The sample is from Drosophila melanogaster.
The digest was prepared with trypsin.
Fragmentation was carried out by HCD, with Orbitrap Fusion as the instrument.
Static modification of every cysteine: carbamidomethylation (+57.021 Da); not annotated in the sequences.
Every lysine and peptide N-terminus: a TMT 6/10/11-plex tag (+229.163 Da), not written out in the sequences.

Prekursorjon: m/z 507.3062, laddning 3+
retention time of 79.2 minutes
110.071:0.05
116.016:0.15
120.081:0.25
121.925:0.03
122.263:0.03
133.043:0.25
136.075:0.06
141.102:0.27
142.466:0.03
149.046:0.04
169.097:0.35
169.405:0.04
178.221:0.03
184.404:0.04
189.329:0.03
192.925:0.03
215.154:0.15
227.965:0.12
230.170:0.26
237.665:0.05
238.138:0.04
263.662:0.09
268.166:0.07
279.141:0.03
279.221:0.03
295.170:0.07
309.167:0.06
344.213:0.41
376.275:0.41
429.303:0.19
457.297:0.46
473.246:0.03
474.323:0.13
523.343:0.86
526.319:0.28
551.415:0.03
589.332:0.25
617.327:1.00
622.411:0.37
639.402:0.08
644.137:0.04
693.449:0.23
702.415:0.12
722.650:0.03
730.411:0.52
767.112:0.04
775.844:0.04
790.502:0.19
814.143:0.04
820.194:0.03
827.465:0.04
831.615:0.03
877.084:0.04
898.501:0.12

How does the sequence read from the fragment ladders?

A precursor at m/z 507.3062 with charge 3+ means a neutral mass of 1518.897 Da.

y series, read from the C-terminus, starting from water plus a proton (19.018):
y1 376.275: +357.257 = K(+229.16)
y2 523.343: +147.068 = F
y3 622.411: +99.068 = V
y4 693.449: +71.038 = A
y5 790.502: +97.053 = P
Last y -> MH+ (whole peptide): 729.40 = residues left unassigned

b ions, from the N-terminus, starting at a proton (1.007):
b1 344.213: +343.206 = N with the terminal +229.16
b2 457.297: +113.084 = L/I
b3 617.327: +160.030 = C(+57.02)
b4 730.411: +113.084 = L/I
b5 827.465: +97.054 = P
b6 898.501: +71.036 = A
From: last b ion; to: whole peptide (MH+ - H2O); difference: 603.39 = residues left unassigned

Match = NICLPAVFK, mass (calc.) = 1518.900 Da. The masses do not tell L from I, so that choice is not read from the ladders.

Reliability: 99%
Fragment annotation:
- y1, 376.275
- y2, 523.343
- y3, 622.411
- y4, 693.449
- y5, 790.502
- b1, 344.213
- b2, 457.297
- b3, 617.327
- b4, 730.411
- b5, 827.465
- b6, 898.501
- a2, 429.303
- a3, 589.332
- a4, 702.415
- int PA-CO, 141.102
- int PA, 169.097
- int PAV, 268.166
- imm(F), 120.081
- imm(C(cam)), 133.043
- tag ion, 230.170